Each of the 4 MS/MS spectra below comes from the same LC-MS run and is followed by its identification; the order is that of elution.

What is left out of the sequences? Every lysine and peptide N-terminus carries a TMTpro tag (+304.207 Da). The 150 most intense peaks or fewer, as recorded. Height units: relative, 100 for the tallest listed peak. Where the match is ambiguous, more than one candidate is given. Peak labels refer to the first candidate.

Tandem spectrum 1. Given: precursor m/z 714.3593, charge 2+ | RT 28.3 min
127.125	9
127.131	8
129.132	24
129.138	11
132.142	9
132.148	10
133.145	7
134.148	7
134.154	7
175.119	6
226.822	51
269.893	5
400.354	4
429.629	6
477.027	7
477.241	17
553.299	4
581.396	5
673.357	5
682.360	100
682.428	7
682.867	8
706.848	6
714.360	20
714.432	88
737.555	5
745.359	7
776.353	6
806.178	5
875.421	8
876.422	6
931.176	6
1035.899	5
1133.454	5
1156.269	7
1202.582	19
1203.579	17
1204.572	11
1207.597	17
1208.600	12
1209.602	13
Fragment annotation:
ion	m/z
y1	175.119
y4	477.241
y7	776.353
y8	875.421
b2	553.299
p-CH4SO++	682.360
p++	714.360
reporter	127.125
reporter	127.131
reporter	129.132
reporter	129.138
reporter	132.142
reporter	132.148
reporter	133.145
reporter	134.148
reporter	134.154
p-CH4SO++ iso1	682.867
y8 iso1	876.422
Potential peptides:
1) M[+15.9949]TVPSDNTSR	probable
Mods: oxidation on M1
Elemental formula: C51[13C]7H99N15[15N]2O22S
Calculated mass: 1426.7047 Da
Precursor error: -0.4 ppm
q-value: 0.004
Taxon: Bdellovibrio bacteriovorus

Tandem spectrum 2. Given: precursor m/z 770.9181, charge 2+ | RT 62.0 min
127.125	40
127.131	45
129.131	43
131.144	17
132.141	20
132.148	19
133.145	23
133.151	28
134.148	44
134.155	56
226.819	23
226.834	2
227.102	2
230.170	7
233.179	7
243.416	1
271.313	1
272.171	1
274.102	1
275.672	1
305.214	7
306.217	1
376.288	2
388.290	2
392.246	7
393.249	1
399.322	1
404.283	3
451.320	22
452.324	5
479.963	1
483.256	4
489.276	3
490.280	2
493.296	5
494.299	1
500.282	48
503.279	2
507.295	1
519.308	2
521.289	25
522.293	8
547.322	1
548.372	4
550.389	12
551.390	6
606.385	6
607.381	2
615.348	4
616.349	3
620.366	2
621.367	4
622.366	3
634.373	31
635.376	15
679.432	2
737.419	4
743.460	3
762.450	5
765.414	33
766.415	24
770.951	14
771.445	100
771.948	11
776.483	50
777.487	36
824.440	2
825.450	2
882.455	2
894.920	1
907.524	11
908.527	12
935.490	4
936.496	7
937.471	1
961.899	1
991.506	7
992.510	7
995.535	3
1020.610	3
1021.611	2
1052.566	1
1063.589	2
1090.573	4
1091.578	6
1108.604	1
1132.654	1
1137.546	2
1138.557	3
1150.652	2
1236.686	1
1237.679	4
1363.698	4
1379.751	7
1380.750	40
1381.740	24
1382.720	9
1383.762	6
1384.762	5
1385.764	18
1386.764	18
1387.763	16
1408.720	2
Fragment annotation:
ion	m/z
y5	489.276
y9	935.490
y11	1137.546
b1	404.283
b5	824.440
b7	1052.566
a1	376.288
intact tag	305.214
reporter	127.125
reporter	127.131
reporter	129.131
reporter	131.144
reporter	132.141
reporter	132.148
reporter	133.145
reporter	133.151
reporter	134.148
reporter	134.155
intact tag iso1	306.217
b5 iso1	825.450
Potential peptides:
1) VSDAFVEAGSVR	probable
Mods: only the fixed ones
Elemental formula: C61[13C]7H110N16[15N]2O22
Calculated mass: 1539.8218 Da
Precursor error: -0.1 ppm
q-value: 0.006
Taxon: Bdellovibrio bacteriovorus
Probable second peptide in the scan: SEIMPEVK/2 at m/z 770.95, with y1 451.320, b2 521.289, y2 550.389, b3 634.373, y3 679.432, b4 765.414, y4 776.483, y5 907.524, b6 991.506, y6 1020.610, b7 1090.573

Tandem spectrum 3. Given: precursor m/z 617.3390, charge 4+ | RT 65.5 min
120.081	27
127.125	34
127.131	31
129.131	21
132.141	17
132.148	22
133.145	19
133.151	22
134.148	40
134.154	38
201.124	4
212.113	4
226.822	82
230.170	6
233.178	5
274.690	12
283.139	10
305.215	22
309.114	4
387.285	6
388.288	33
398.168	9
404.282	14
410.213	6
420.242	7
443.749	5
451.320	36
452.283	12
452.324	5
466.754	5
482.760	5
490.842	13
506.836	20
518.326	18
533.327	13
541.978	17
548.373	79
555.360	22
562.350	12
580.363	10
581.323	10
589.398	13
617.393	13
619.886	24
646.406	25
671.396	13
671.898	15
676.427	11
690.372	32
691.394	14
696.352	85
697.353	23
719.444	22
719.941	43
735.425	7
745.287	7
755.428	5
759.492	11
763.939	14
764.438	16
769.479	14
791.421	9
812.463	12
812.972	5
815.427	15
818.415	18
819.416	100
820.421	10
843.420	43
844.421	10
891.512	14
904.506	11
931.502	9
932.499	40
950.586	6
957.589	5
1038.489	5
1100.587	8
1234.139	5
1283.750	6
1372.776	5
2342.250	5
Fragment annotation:
ion	m/z
y1	451.320
y2	580.363
y3++	506.836
y6++	671.396
y7++	735.425
y8++	763.939
y9++	812.463
y9+++	541.978
b1	452.283
b2	581.323
b3	696.352
b4	843.420
y2-H2O	562.350
y8-NH3++	755.428
a4	815.427
int. PGQ	283.139
int. PGQD	398.168
F immonium	120.081
intact tag	305.215
reporter	127.125
reporter	127.131
reporter	129.131
reporter	132.141
reporter	132.148
reporter	133.145
reporter	133.151
reporter	134.148
reporter	134.154
y1 iso1	452.324
y6++ iso1	671.898
b3 iso1	697.353
y8++ iso1	764.438
b4 iso1	844.421
Potential peptides:
1) FEDFPGQDDVKEK	confident
Mods: only the fixed ones
Elemental formula: C93[13C]21H175N19[15N]6O34
Calculated mass: 2465.3260 Da
Precursor error: +0.4 ppm
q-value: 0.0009
Taxon: Bdellovibrio bacteriovorus

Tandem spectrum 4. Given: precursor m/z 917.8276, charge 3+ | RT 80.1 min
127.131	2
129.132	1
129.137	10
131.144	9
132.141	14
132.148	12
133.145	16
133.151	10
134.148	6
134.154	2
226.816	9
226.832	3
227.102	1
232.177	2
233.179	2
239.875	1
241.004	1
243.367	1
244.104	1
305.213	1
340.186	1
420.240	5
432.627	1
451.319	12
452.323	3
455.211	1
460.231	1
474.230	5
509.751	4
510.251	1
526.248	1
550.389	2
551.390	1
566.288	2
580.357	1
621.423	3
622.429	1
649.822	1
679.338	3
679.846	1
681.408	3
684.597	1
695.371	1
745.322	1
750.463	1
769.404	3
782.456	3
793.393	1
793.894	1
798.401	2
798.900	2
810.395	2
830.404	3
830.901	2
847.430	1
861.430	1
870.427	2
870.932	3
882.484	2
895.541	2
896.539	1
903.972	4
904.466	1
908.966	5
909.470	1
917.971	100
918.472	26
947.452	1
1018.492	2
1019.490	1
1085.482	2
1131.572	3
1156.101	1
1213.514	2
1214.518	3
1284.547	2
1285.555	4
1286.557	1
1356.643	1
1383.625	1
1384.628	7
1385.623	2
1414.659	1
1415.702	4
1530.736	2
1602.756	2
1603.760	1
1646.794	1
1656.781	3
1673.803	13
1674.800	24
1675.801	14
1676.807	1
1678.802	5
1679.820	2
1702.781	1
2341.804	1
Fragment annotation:
ion	m/z
y1	451.319
y2	580.357
y3	681.408
y4	782.456
y5	895.541
b3	695.371
b4	810.395
b5	947.452
b5++	474.230
b6	1018.492
b6++	509.751
b7	1131.572
b7++	566.288
b9++	679.338
b11++	793.393
b13-H2O++	870.427
int. LPE	340.186
int. PELD	455.211
int. PELDA	526.248
intact tag	305.213
reporter	127.131
reporter	129.132
reporter	129.137
reporter	131.144
reporter	132.141
reporter	132.148
reporter	133.145
reporter	133.151
reporter	134.148
reporter	134.154
y1 iso1	452.323
b6++ iso1	510.251
b9++ iso1	679.846
b11++ iso1	793.894
b13-H2O++ iso1	870.932
y5 iso1	896.539
b6 iso1	1019.490
Potential peptides:
1) FQDDHALPELDATVLTTEK	confident
Mods: only the fixed ones
Elemental formula: C110[13C]14H197N25[15N]4O40
Calculated mass: 2750.4624 Da
Precursor error: -0.5 ppm
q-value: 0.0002
Taxon: Bdellovibrio bacteriovorus

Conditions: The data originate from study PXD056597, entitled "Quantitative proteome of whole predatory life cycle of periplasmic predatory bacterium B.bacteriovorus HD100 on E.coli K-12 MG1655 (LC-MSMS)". Biological source: Bdellovibrio bacteriovorus HD100. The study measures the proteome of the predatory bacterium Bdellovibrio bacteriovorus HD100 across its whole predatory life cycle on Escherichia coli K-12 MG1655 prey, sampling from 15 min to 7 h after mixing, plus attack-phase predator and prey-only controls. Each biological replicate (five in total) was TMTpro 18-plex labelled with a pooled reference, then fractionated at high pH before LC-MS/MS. Sample details: strain: HD100 and K-12 MG1655; material: cell pellet; genotype: wild type; medium: Ca/HEPES buffer. Protein cleavage by trypsin. The mass spectrometer was Orbitrap Fusion Lumos.